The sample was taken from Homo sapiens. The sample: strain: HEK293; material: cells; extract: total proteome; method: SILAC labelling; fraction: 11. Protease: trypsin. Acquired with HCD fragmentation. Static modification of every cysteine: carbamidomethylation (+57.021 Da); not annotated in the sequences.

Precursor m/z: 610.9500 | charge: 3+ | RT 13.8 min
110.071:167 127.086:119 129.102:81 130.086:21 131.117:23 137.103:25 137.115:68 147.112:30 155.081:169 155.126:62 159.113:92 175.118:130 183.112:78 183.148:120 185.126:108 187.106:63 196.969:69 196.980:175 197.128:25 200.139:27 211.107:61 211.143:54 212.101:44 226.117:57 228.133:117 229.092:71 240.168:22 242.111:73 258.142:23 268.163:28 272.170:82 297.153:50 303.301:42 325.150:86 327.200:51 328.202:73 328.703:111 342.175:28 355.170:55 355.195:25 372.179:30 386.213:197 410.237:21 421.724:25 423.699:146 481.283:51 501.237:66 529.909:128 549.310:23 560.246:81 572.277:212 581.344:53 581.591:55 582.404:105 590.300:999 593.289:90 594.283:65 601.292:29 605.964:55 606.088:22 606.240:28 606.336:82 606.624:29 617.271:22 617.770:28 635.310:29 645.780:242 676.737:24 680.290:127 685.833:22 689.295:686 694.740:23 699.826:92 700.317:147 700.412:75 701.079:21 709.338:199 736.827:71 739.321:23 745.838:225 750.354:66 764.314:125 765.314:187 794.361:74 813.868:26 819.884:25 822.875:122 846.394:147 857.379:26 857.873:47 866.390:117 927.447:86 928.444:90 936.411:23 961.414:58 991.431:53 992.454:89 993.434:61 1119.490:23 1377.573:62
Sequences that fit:
- VSGPLSGNSAN[+0.9840]HHADNPR (0.99)
Molecular formula: C74H115N27O28
Calculated monoisotopic mass: 1829.8405 Da
Explained intensity: 49%
Backbone bonds with an ion: 16 of 17
Source protein: Nipped-B-like protein (NIPBL, Q6KC79)
Residues: 223-240
Protein's organism: Homo sapiens
Neutral mass: 1829.828 Da
Peak assignments: 689.295 (y13 2+); 645.780 (y12 2+); 745.838 (y14 2+); 572.277 (y5); 709.338 (y6); 386.213 (y3); 155.081 (int GP); 110.071 (Imm-H); 846.394 (y7); 423.699 (y7 2+); 175.118 (y1); 529.909 (y15 3+); 680.290 (y13-H2O 2+); 822.875 (y16 2+); 183.148 (int PL-CO); 127.086 (int GP-CO); 866.390 (y17 2+); 159.113 (a2); 272.170 (y2); 560.246 (y10 2+); 794.361 (y15 2+); 242.111 (int SGP); 736.827 (y14-H2O 2+); 501.237 (y4); 187.106 (b2); 1377.573 (y13); 961.414 (y8); 226.117 (b3-H2O); 355.170 (y6 2+); 211.143 (int PL); 857.873 (y17-NH3 2+); 212.101 (int NP); 268.163 (int GPL); 617.770 (y11 2+ iso1); 813.868 (y16-H2O 2+); 857.379 (y17-H2O 2+); 355.195 (int SGPL); 1119.490 (y10); 258.142 (int LSG); 617.271 (y11 2+)